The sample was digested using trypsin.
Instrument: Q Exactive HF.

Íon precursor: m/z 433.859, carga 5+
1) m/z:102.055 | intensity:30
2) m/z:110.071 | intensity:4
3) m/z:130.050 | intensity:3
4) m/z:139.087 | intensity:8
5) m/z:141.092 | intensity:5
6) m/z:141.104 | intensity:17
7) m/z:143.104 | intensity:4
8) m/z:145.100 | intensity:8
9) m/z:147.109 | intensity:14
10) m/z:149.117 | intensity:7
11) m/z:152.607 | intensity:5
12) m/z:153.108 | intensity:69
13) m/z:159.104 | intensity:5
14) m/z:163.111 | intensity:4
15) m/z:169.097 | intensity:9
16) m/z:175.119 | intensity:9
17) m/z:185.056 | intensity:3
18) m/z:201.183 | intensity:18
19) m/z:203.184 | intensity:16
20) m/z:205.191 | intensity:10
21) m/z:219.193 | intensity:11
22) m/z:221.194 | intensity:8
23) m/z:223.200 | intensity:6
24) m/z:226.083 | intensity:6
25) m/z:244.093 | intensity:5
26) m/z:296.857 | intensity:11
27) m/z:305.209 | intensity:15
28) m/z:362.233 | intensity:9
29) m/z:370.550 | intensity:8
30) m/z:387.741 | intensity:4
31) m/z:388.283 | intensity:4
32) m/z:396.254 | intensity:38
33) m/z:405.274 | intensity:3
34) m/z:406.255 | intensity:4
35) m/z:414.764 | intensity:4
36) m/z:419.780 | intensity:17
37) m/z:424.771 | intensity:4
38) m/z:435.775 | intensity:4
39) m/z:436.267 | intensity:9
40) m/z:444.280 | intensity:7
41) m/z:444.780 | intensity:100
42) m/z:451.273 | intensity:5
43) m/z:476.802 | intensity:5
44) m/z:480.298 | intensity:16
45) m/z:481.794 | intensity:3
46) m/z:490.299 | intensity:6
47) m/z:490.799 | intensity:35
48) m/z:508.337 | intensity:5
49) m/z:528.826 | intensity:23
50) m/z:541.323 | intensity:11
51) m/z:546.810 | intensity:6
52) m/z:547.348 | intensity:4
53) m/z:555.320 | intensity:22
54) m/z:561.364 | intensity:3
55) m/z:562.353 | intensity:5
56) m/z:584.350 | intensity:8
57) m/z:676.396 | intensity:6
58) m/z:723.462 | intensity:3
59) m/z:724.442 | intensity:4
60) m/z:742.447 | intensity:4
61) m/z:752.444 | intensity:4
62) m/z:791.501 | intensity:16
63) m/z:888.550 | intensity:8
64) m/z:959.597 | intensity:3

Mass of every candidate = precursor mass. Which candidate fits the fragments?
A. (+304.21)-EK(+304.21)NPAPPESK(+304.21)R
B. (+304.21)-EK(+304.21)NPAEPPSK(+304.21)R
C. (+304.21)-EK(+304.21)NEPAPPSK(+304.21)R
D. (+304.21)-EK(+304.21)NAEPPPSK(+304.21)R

C, which is (+304.21)-EK(+304.21)NEPAPPSK(+304.21)R. How many b and y ions does each candidate match? 2 for A, 7 for B, 11 for C and 7 for D.

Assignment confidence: near certain, 99%
Peak annotations: 175.119 = y1; 791.501 = y4; 396.254 = y4 2+; 888.550 = y5; 444.780 = y5 2+; 296.857 = y5 3+; 959.597 = y6; 480.298 = y6 2+; 528.826 = y7 2+; 490.799 = b3 2+; 555.320 = b4 2+; 387.741 = y4-NH3 2+; 435.775 = y5-H2O 2+; 436.267 = y5-NH3 2+; 584.350 = y8-H2O 2+; 424.771 = b2-H2O 2+; 481.794 = b3-H2O 2+; 546.810 = b4-NH3 2+; 406.255 = a1; 169.097 = internal PA; 226.083 = internal NE-H2O; 244.093 = internal NE; 547.348 = internal K(+304.21)N; 102.055 = imm(E); 305.209 = whole tag